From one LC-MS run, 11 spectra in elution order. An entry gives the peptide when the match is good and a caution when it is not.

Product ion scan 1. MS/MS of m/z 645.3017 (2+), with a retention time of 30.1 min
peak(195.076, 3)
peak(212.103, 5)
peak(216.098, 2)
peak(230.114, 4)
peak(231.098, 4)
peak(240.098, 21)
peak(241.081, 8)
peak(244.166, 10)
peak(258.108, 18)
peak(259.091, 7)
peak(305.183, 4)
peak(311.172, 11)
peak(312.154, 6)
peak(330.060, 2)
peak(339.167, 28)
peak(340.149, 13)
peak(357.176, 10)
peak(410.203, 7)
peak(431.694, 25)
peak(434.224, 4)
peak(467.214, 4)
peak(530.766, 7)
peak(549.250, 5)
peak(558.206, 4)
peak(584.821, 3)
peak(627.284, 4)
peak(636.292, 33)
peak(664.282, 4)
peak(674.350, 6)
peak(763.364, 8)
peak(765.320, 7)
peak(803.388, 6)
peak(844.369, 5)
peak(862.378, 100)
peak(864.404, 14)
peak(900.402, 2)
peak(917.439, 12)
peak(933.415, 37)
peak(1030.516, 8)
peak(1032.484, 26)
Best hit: Q[+0.9840]QVAPTDDETGK (leaning, 75%) / QQ[+0.9840]VAPTDDETGK (doubtful, 20%)
These differ only in where the modification sits.
Protein match: Spectrin alpha chain, non-erythrocytic 1 (SPTAN1, Q13813) | Location: 958-969
Assigned peaks under the best match:
peak(195.076, 3) <?>
peak(212.103, 5) <?>
peak(216.098, 2) <?>
peak(230.114, 4) <a2>
peak(231.098, 4) <internal-ET>
peak(240.098, 21) <b2-H2O>
peak(241.081, 8) <b2-NH3>
peak(244.166, 10) <?>
peak(258.108, 18) <b2>
peak(259.091, 7) <?>
peak(305.183, 4) <y3>
peak(311.172, 11) <?>
peak(312.154, 6) <?>
peak(330.060, 2) <?>
peak(339.167, 28) <b3-H2O>
peak(340.149, 13) <b3-NH3>
peak(357.176, 10) <b3>
peak(410.203, 7) <b4-H2O>
peak(431.694, 25) <y8++>
peak(434.224, 4) <y4>
peak(467.214, 4) <y9++>
peak(530.766, 7) <?>
peak(549.250, 5) <y5>
peak(558.206, 4) <internal-PTDDE>
peak(584.821, 3) <?>
peak(627.284, 4) <?>
peak(636.292, 33) <precursor-H2O++>
peak(664.282, 4) <y6>
peak(674.350, 6) <?>
peak(763.364, 8) <?>
peak(765.320, 7) <y7>
peak(803.388, 6) <?>
peak(844.369, 5) <y8-H2O>
peak(862.378, 100) <y8>
peak(864.404, 14) <?>
peak(900.402, 2) <?>
peak(917.439, 12) <?>
peak(933.415, 37) <y9>
peak(1030.516, 8) <?>
peak(1032.484, 26) <y10>

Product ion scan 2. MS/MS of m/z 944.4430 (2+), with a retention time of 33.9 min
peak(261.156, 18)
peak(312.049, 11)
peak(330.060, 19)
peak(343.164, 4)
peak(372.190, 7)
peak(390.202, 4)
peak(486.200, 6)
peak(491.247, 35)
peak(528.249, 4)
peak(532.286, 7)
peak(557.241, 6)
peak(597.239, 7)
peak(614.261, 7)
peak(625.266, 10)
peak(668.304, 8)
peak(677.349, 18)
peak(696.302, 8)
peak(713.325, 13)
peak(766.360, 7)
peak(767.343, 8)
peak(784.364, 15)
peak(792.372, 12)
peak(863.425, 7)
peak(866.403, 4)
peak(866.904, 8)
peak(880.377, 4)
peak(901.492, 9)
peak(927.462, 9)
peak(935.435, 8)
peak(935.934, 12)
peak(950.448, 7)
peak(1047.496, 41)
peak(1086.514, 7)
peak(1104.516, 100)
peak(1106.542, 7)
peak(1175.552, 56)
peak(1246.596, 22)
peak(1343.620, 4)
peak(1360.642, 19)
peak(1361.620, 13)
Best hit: VGAN[+0.9840]GQNAAGPSADSVTENK (confident, 98%)
Chemical formula: C75H122N24O33 | Calculated mass: 1886.8606 Da | Protein match: Roquin-2 (RC3H2, Q9HBD1) | Location: 527-546
Assigned peaks:
peak(261.156, 18) <y2>
peak(312.049, 11) <?>
peak(330.060, 19) <?>
peak(343.164, 4) <b4>
peak(372.190, 7) <y3-H2O>
peak(390.202, 4) <y3>
peak(486.200, 6) <?>
peak(491.247, 35) <y4>
peak(528.249, 4) <b6>
peak(532.286, 7) <?>
peak(557.241, 6) <?>
peak(597.239, 7) <?>
peak(614.261, 7) <?>
peak(625.266, 10) <b7-NH3>
peak(668.304, 8) <?>
peak(677.349, 18) <y6>
peak(696.302, 8) <b8-NH3>
peak(713.325, 13) <b8>
peak(766.360, 7) <b9-H2O>
peak(767.343, 8) <b9-NH3>
peak(784.364, 15) <b9>
peak(792.372, 12) <y7>
peak(863.425, 7) <y8>
peak(866.403, 4) <y18++>
peak(866.904, 8) <y18++ iso1>
peak(880.377, 4) <?>
peak(901.492, 9) <?>
peak(927.462, 9) <?>
peak(935.435, 8) <precursor-H2O++>
peak(935.934, 12) <precursor-NH3++>
peak(950.448, 7) <y9>
peak(1047.496, 41) <y10>
peak(1086.514, 7) <y11-H2O>
peak(1104.516, 100) <y11>
peak(1106.542, 7) <?>
peak(1175.552, 56) <y12>
peak(1246.596, 22) <y13>
peak(1343.620, 4) <y14-NH3>
peak(1360.642, 19) <y14>
peak(1361.620, 13) <?>

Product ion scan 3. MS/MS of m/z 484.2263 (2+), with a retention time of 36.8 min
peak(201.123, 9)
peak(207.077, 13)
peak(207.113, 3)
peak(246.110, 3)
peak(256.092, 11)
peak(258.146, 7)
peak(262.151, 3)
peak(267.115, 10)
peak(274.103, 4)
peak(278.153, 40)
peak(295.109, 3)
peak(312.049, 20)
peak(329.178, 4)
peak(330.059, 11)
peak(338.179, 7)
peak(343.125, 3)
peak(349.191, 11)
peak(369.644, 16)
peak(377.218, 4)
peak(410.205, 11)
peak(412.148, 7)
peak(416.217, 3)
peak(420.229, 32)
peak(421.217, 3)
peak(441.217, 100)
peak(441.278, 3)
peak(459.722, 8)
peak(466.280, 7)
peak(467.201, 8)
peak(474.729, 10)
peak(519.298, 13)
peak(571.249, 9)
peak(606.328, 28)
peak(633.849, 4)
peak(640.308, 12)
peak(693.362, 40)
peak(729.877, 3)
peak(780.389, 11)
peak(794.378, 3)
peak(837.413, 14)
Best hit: [+43.0058]-SGSSSVAAMK (fairly confident, 90%)
Chemical formula: C37H66N12O16S | Calculated mass: 966.4440 Da | Protein match: Guanine nucleotide-binding protein G(I)/G(S)/G(O) subunit gamma-5 (GNG5, P63218) | Location: 2-11
Assigned peaks:
peak(201.123, 9) <?>
peak(207.077, 13) <?>
peak(207.113, 3) <?>
peak(246.110, 3) <?>
peak(256.092, 11) <?>
peak(258.146, 7) <internal-SVA>
peak(262.151, 3) <?>
peak(267.115, 10) <?>
peak(274.103, 4) <?>
peak(278.153, 40) <y2>
peak(295.109, 3) <?>
peak(312.049, 20) <?>
peak(329.178, 4) <?>
peak(330.059, 11) <?>
peak(338.179, 7) <y7-H2O++>
peak(343.125, 3) <?>
peak(349.191, 11) <y3>
peak(369.644, 16) <?>
peak(377.218, 4) <?>
peak(410.205, 11) <y9-H2O++>
peak(412.148, 7) <?>
peak(416.217, 3) <?>
peak(420.229, 32) <y4>
peak(421.217, 3) <?>
peak(441.217, 100) <?>
peak(441.278, 3) <?>
peak(459.722, 8) <?>
peak(466.280, 7) <?>
peak(467.201, 8) <?>
peak(474.729, 10) <?>
peak(519.298, 13) <y5>
peak(571.249, 9) <?>
peak(606.328, 28) <y6>
peak(633.849, 4) <?>
peak(640.308, 12) <?>
peak(693.362, 40) <y7>
peak(729.877, 3) <?>
peak(780.389, 11) <y8>
peak(794.378, 3) <?>
peak(837.413, 14) <y9>

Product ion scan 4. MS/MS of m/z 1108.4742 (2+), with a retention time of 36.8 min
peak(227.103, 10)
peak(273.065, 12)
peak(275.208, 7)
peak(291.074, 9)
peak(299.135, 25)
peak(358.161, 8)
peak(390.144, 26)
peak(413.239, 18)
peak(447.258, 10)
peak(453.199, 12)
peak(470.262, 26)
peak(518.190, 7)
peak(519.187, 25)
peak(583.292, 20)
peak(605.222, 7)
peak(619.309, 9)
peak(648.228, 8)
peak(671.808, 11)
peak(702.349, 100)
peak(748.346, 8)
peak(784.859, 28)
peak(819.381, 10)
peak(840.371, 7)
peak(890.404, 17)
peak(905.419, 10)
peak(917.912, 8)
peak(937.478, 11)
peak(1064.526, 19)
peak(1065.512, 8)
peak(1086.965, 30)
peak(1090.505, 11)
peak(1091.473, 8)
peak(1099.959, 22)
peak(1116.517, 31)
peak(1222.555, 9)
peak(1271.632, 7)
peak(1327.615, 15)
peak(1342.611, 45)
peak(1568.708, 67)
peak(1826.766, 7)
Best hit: [+43.0058]-SC[+57.0215]VEEPEPEPEAAEGDGDKK (confident, 99%)
Chemical formula: C89H138N24O40S | Calculated mass: 2214.9223 Da | Protein match: Hepatoma-derived growth factor (HDGF, P51858) | Location: 107-126
Assigned peaks:
peak(227.103, 10) <internal-EP>
peak(273.065, 12) <b2-H2O>
peak(275.208, 7) <y2>
peak(291.074, 9) <b2>
peak(299.135, 25) <?>
peak(358.161, 8) <internal-VEE>
peak(390.144, 26) <b3>
peak(413.239, 18) <?>
peak(447.258, 10) <y4>
peak(453.199, 12) <internal-EPEP>
peak(470.262, 26) <?>
peak(518.190, 7) <internal-C[+57.0215]VEE>
peak(519.187, 25) <b4>
peak(583.292, 20) <?>
peak(605.222, 7) <?>
peak(619.309, 9) <y6>
peak(648.228, 8) <b5>
peak(671.808, 11) <y13++>
peak(702.349, 100) <?>
peak(748.346, 8) <y7>
peak(784.859, 28) <y15++>
peak(819.381, 10) <y8>
peak(840.371, 7) <y16-H2O++>
peak(890.404, 17) <?>
peak(905.419, 10) <?>
peak(917.912, 8) <?>
peak(937.478, 11) <?>
peak(1064.526, 19) <?>
peak(1065.512, 8) <?>
peak(1086.965, 30) <?>
peak(1090.505, 11) <?>
peak(1091.473, 8) <?>
peak(1099.959, 22) <precursor-NH3++>
peak(1116.517, 31) <y11>
peak(1222.555, 9) <?>
peak(1271.632, 7) <?>
peak(1327.615, 15) <?>
peak(1342.611, 45) <y13>
peak(1568.708, 67) <y15>
peak(1826.766, 7) <?>

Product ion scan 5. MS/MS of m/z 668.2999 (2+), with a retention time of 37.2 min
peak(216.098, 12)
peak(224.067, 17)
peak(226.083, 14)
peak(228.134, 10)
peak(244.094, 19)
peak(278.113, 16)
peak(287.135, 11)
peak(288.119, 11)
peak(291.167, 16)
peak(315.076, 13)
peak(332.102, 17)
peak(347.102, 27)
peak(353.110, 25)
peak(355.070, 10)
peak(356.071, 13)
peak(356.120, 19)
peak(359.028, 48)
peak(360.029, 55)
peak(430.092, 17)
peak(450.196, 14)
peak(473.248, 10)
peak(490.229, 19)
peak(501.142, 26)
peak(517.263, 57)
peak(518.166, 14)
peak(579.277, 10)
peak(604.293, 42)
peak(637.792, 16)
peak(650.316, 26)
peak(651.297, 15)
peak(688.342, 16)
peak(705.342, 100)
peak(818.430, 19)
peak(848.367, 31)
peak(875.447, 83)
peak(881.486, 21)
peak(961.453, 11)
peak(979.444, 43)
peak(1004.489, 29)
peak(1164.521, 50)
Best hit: [+43.0058]-QC[+57.0215]EGITSPEGSK (confident, 99%)
Chemical formula: C52H86N16O23S | Calculated mass: 1334.5772 Da | Protein match: Protein phosphatase methylesterase 1 (PPME1, Q9Y570) | Location: 237-248
Assigned peaks:
peak(216.098, 12) <?>
peak(224.067, 17) <?>
peak(226.083, 14) <?>
peak(228.134, 10) <?>
peak(244.094, 19) <?>
peak(278.113, 16) <?>
peak(287.135, 11) <?>
peak(288.119, 11) <?>
peak(291.167, 16) <y3>
peak(315.076, 13) <b2-NH3>
peak(332.102, 17) <b2>
peak(347.102, 27) <internal-C[+57.0215]EG>
peak(353.110, 25) <?>
peak(355.070, 10) <?>
peak(356.071, 13) <?>
peak(356.120, 19) <?>
peak(359.028, 48) <?>
peak(360.029, 55) <?>
peak(430.092, 17) <?>
peak(450.196, 14) <?>
peak(473.248, 10) <?>
peak(490.229, 19) <?>
peak(501.142, 26) <b4-NH3>
peak(517.263, 57) <y5>
peak(518.166, 14) <b4>
peak(579.277, 10) <?>
peak(604.293, 42) <y6>
peak(637.792, 16) <?>
peak(650.316, 26) <?>
peak(651.297, 15) <?>
peak(688.342, 16) <?>
peak(705.342, 100) <y7>
peak(818.430, 19) <y8>
peak(848.367, 31) <?>
peak(875.447, 83) <y9>
peak(881.486, 21) <?>
peak(961.453, 11) <?>
peak(979.444, 43) <?>
peak(1004.489, 29) <y10>
peak(1164.521, 50) <y11>

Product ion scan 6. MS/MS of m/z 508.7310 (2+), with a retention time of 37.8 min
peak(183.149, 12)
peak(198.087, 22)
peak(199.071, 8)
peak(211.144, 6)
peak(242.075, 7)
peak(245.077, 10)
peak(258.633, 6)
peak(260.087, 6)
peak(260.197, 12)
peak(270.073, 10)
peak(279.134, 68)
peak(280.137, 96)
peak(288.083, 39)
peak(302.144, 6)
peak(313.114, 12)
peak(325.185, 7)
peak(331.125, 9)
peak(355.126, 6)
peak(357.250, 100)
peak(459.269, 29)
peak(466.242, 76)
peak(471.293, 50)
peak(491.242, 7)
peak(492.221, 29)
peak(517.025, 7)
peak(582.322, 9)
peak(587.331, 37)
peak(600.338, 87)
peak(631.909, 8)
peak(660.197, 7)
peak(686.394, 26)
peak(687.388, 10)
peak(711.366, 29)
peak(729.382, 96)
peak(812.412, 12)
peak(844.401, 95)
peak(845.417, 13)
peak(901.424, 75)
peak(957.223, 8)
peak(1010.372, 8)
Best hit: N[+0.9840]GDEENPLK (confident, 99%)
Chemical formula: C41H65N11O19 | Calculated mass: 1015.4458 Da | Protein match: RNA-binding protein 5 (RBM5, P52756) | Location: 605-613
Assigned peaks:
peak(183.149, 12) <internal-PL-CO>
peak(198.087, 22) <?>
peak(199.071, 8) <?>
peak(211.144, 6) <internal-PL>
peak(242.075, 7) <?>
peak(245.077, 10) <internal-DE>
peak(258.633, 6) <?>
peak(260.087, 6) <a3>
peak(260.197, 12) <y2>
peak(270.073, 10) <b3-H2O>
peak(279.134, 68) <?>
peak(280.137, 96) <?>
peak(288.083, 39) <b3>
peak(302.144, 6) <?>
peak(313.114, 12) <?>
peak(325.185, 7) <internal-NPL>
peak(331.125, 9) <?>
peak(355.126, 6) <?>
peak(357.250, 100) <y3>
peak(459.269, 29) <?>
peak(466.242, 76) <?>
peak(471.293, 50) <y4>
peak(491.242, 7) <?>
peak(492.221, 29) <?>
peak(517.025, 7) <?>
peak(582.322, 9) <y5-H2O>
peak(587.331, 37) <?>
peak(600.338, 87) <y5>
peak(631.909, 8) <?>
peak(660.197, 7) <?>
peak(686.394, 26) <?>
peak(687.388, 10) <?>
peak(711.366, 29) <y6-H2O>
peak(729.382, 96) <y6>
peak(812.412, 12) <?>
peak(844.401, 95) <y7>
peak(845.417, 13) <?>
peak(901.424, 75) <y8>
peak(957.223, 8) <?>
peak(1010.372, 8) <?>

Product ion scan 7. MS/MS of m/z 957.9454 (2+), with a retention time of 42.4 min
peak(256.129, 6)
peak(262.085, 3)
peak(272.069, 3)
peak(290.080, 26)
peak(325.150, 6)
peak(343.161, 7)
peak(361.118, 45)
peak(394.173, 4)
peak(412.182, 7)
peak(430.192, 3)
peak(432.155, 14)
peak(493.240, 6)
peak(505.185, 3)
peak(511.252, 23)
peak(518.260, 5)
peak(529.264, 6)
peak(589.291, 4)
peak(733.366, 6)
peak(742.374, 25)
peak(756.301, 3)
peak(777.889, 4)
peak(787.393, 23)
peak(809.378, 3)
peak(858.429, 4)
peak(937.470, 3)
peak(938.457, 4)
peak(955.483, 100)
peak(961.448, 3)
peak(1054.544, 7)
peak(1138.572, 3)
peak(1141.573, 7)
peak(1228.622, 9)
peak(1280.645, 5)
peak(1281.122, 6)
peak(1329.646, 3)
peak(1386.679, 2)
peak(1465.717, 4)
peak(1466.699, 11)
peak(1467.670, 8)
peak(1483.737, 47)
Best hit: [+43.0058]-DMAAPGTSSVPAPTAGNAEK (confident, 99%)
Chemical formula: C78H127N23O31S | Calculated mass: 1913.8789 Da | Protein match: Probable ATP-dependent RNA helicase DDX46 (DDX46, Q7L014) | Location: 829-848
Assigned peaks:
peak(256.129, 6) <internal-PGT>
peak(262.085, 3) <a2>
peak(272.069, 3) <b2-H2O>
peak(290.080, 26) <b2>
peak(325.150, 6) <?>
peak(343.161, 7) <internal-PGTS>
peak(361.118, 45) <b3>
peak(394.173, 4) <?>
peak(412.182, 7) <?>
peak(430.192, 3) <internal-PGTSS>
peak(432.155, 14) <b4>
peak(493.240, 6) <?>
peak(505.185, 3) <?>
peak(511.252, 23) <?>
peak(518.260, 5) <y5>
peak(529.264, 6) <internal-PGTSSV>
peak(589.291, 4) <y6>
peak(733.366, 6) <y16-H2O++>
peak(742.374, 25) <y16++>
peak(756.301, 3) <b8-H2O>
peak(777.889, 4) <y17++>
peak(787.393, 23) <y8>
peak(809.378, 3) <?>
peak(858.429, 4) <y9>
peak(937.470, 3) <y10-H2O>
peak(938.457, 4) <y10-NH3>
peak(955.483, 100) <y10>
peak(961.448, 3) <?>
peak(1054.544, 7) <y11>
peak(1138.572, 3) <?>
peak(1141.573, 7) <y12>
peak(1228.622, 9) <y13>
peak(1280.645, 5) <?>
peak(1281.122, 6) <?>
peak(1329.646, 3) <y14>
peak(1386.679, 2) <y15>
peak(1465.717, 4) <y16-H2O>
peak(1466.699, 11) <y16-NH3>
peak(1467.670, 8) <?>
peak(1483.737, 47) <y16>

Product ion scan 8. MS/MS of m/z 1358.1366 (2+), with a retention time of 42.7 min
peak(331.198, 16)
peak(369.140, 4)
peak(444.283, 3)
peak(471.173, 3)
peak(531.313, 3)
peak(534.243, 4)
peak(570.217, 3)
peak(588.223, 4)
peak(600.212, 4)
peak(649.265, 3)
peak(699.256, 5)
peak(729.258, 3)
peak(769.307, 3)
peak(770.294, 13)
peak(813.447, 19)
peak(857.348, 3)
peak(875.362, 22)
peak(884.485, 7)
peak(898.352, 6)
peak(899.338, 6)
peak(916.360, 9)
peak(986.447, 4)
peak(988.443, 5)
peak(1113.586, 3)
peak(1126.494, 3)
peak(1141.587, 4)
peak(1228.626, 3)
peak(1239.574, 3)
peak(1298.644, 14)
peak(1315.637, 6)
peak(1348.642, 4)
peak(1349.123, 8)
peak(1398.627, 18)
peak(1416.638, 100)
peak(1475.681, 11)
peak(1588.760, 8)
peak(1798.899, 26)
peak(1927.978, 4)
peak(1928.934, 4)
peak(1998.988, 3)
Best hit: QGAESDQAEPIIC[+57.0215]SSGAEAPANSLPSK picked at isotope +1 (fairly confident, 90%)
Chemical formula: C111H180N32O45S | Calculated mass: 2713.2501 Da | Protein match: Mitochondrial antiviral-signaling protein (MAVS, Q7Z434) | Location: 271-297
Assigned peaks:
peak(331.198, 16) <y3>
peak(369.140, 4) <b4-NH3>
peak(444.283, 3) <y4>
peak(471.173, 3) <?>
peak(531.313, 3) <y5>
peak(534.243, 4) <?>
peak(570.217, 3) <b6-H2O>
peak(588.223, 4) <b6>
peak(600.212, 4) <?>
peak(649.265, 3) <?>
peak(699.256, 5) <b7-NH3>
peak(729.258, 3) <?>
peak(769.307, 3) <b8-H2O>
peak(770.294, 13) <b8-NH3>
peak(813.447, 19) <y8>
peak(857.348, 3) <?>
peak(875.362, 22) <?>
peak(884.485, 7) <y9>
peak(898.352, 6) <b9-H2O>
peak(899.338, 6) <b9-NH3>
peak(916.360, 9) <b9>
peak(986.447, 4) <?>
peak(988.443, 5) <?>
peak(1113.586, 3) <?>
peak(1126.494, 3) <b11>
peak(1141.587, 4) <y12>
peak(1228.626, 3) <y13>
peak(1239.574, 3) <b12>
peak(1298.644, 14) <y14-NH3>
peak(1315.637, 6) <y14>
peak(1348.642, 4) <precursor-H2O++>
peak(1349.123, 8) <precursor-NH3++>
peak(1398.627, 18) <?>
peak(1416.638, 100) <?>
peak(1475.681, 11) <y15>
peak(1588.760, 8) <y16>
peak(1798.899, 26) <y18>
peak(1927.978, 4) <y19>
peak(1928.934, 4) <?>
peak(1998.988, 3) <y20>

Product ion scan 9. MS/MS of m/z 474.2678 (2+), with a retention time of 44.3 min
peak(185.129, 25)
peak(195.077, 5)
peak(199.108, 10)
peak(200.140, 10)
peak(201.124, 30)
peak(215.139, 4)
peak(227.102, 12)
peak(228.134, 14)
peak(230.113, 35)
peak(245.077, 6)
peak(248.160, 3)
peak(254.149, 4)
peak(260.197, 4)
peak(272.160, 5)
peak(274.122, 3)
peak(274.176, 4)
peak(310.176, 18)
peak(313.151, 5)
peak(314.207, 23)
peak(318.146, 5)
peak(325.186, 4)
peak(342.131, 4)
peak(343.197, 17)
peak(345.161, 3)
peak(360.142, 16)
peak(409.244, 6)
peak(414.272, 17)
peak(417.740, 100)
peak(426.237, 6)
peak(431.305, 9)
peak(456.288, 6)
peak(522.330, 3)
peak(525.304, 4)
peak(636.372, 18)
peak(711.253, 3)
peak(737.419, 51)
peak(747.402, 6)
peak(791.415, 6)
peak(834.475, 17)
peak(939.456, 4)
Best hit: [+42.0106]-APTNIVYK (confident, 99%)
Chemical formula: C44H70N10O13 | Calculated mass: 946.5124 Da | Protein match: Replication protein A 32 kDa subunit (RPA2, P15927) | Location: 86-93
Assigned peaks:
peak(185.129, 25) <?>
peak(195.077, 5) <?>
peak(199.108, 10) <internal-PT>
peak(200.140, 10) <internal-NI-CO>
peak(201.124, 30) <?>
peak(215.139, 4) <?>
peak(227.102, 12) <?>
peak(228.134, 14) <internal-NI>
peak(230.113, 35) <?>
peak(245.077, 6) <?>
peak(248.160, 3) <?>
peak(254.149, 4) <?>
peak(260.197, 4) <?>
peak(272.160, 5) <?>
peak(274.122, 3) <?>
peak(274.176, 4) <?>
peak(310.176, 18) <y2>
peak(313.151, 5) <internal-PTN>
peak(314.207, 23) <?>
peak(318.146, 5) <?>
peak(325.186, 4) <?>
peak(342.131, 4) <?>
peak(343.197, 17) <?>
peak(345.161, 3) <?>
peak(360.142, 16) <?>
peak(409.244, 6) <y3>
peak(414.272, 17) <?>
peak(417.740, 100) <y7++>
peak(426.237, 6) <internal-PTNI>
peak(431.305, 9) <?>
peak(456.288, 6) <?>
peak(522.330, 3) <y4>
peak(525.304, 4) <internal-PTNIV>
peak(636.372, 18) <y5>
peak(711.253, 3) <?>
peak(737.419, 51) <y6>
peak(747.402, 6) <?>
peak(791.415, 6) <?>
peak(834.475, 17) <y7>
peak(939.456, 4) <?>

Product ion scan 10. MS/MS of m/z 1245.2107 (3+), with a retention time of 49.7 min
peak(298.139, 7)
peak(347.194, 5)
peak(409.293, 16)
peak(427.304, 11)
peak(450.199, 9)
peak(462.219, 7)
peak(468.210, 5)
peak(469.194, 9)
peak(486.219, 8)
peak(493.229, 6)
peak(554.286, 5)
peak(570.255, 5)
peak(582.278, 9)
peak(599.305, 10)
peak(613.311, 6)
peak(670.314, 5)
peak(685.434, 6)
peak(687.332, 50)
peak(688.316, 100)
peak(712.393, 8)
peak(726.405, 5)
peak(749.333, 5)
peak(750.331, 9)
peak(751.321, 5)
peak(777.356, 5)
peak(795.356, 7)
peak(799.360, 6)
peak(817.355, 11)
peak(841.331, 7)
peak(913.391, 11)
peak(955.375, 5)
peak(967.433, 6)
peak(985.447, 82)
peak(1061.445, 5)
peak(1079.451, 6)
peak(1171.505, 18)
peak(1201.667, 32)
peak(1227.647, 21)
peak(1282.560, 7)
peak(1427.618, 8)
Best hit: QLEDILSTYC[+57.0215]VDNNQGGPGEDGAQGEPAEPEDAEK picked at isotope +1 (leaning, 70%) / QLEDILSTYC[+57.0215]VDNN[+0.9840]QGGPGEDGAQGEPAEPEDAEK (doubtful, 5%) / QLEDILSTYC[+57.0215]VDN[+0.9840]NQGGPGEDGAQGEPAEPEDAEK (doubtful, 5%)
Protein match: Alpha-taxilin (TXLNA, P40222) | Location: 78-112
Assigned peaks under the best match:
peak(298.139, 7) <internal-EPA>
peak(347.194, 5) <y3>
peak(409.293, 16) <?>
peak(427.304, 11) <?>
peak(450.199, 9) <?>
peak(462.219, 7) <y4>
peak(468.210, 5) <b4-H2O>
peak(469.194, 9) <b4-NH3>
peak(486.219, 8) <b4>
peak(493.229, 6) <y9++>
peak(554.286, 5) <?>
peak(570.255, 5) <?>
peak(582.278, 9) <b5-NH3>
peak(599.305, 10) <b5>
peak(613.311, 6) <?>
peak(670.314, 5) <y6-H2O>
peak(685.434, 6) <?>
peak(687.332, 50) <?>
peak(688.316, 100) <y6>
peak(712.393, 8) <b6>
peak(726.405, 5) <?>
peak(749.333, 5) <?>
peak(750.331, 9) <?>
peak(751.321, 5) <?>
peak(777.356, 5) <?>
peak(795.356, 7) <?>
peak(799.360, 6) <y7-H2O>
peak(817.355, 11) <y7>
peak(841.331, 7) <?>
peak(913.391, 11) <y18++>
peak(955.375, 5) <?>
peak(967.433, 6) <y9-H2O>
peak(985.447, 82) <y9>
peak(1061.445, 5) <?>
peak(1079.451, 6) <?>
peak(1171.505, 18) <y11>
peak(1201.667, 32) <?>
peak(1227.647, 21) <?>
peak(1282.560, 7) <y12-NH3>
peak(1427.618, 8) <y14>

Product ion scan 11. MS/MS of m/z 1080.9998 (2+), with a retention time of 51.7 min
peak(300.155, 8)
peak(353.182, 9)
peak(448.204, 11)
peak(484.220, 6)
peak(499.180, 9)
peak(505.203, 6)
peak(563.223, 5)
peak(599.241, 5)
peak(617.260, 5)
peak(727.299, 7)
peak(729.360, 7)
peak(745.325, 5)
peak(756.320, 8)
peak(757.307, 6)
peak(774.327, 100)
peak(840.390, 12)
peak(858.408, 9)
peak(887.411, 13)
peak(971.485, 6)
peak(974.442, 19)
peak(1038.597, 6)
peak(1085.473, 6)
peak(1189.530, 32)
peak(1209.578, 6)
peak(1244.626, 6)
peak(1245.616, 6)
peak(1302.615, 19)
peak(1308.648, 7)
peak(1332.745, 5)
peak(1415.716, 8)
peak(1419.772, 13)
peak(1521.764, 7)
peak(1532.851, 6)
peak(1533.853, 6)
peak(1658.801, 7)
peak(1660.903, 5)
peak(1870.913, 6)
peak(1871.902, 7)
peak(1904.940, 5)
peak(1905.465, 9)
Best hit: EGIAMDQLLSQSLPNDGDEK picked at isotope +1 (fairly confident, 90%)
Chemical formula: C89H146N24O36S | Calculated mass: 2159.0052 Da | Protein match: Programmed cell death protein 2-like (PDCD2L, Q9BRP1) | Location: 218-237
Assigned peaks:
peak(300.155, 8) <b3>
peak(353.182, 9) <b4-H2O>
peak(448.204, 11) <y4>
peak(484.220, 6) <b5-H2O>
peak(499.180, 9) <internal-PNDGD>
peak(505.203, 6) <?>
peak(563.223, 5) <?>
peak(599.241, 5) <?>
peak(617.260, 5) <b6>
peak(727.299, 7) <?>
peak(729.360, 7) <?>
peak(745.325, 5) <b7>
peak(756.320, 8) <y7-H2O>
peak(757.307, 6) <y7-NH3>
peak(774.327, 100) <y7>
peak(840.390, 12) <b8-H2O>
peak(858.408, 9) <b8>
peak(887.411, 13) <y8>
peak(971.485, 6) <b9>
peak(974.442, 19) <y9>
peak(1038.597, 6) <?>
peak(1085.473, 6) <y10-NH3>
peak(1189.530, 32) <y11>
peak(1209.578, 6) <?>
peak(1244.626, 6) <?>
peak(1245.616, 6) <?>
peak(1302.615, 19) <y12>
peak(1308.648, 7) <?>
peak(1332.745, 5) <?>
peak(1415.716, 8) <y13>
peak(1419.772, 13) <?>
peak(1521.764, 7) <?>
peak(1532.851, 6) <?>
peak(1533.853, 6) <?>
peak(1658.801, 7) <y15>
peak(1660.903, 5) <?>
peak(1870.913, 6) <?>
peak(1871.902, 7) <?>
peak(1904.940, 5) <?>
peak(1905.465, 9) <?>

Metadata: Origin (species): Homo sapiens. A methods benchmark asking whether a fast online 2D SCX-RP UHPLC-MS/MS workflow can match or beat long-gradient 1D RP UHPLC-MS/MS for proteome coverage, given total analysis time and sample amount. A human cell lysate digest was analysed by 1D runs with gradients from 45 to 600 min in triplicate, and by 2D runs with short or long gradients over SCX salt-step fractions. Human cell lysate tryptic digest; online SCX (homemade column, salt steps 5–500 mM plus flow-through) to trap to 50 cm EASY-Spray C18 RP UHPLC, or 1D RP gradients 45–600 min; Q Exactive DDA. The sample: run type: fraction series; material: cell lysate tryptic digest; method: 2D SCX-RP UHPLC-MS/MS, short gradients; fraction: SCX flow-through. Protein digestion was performed with trypsin. The method of fragmentation was HCD.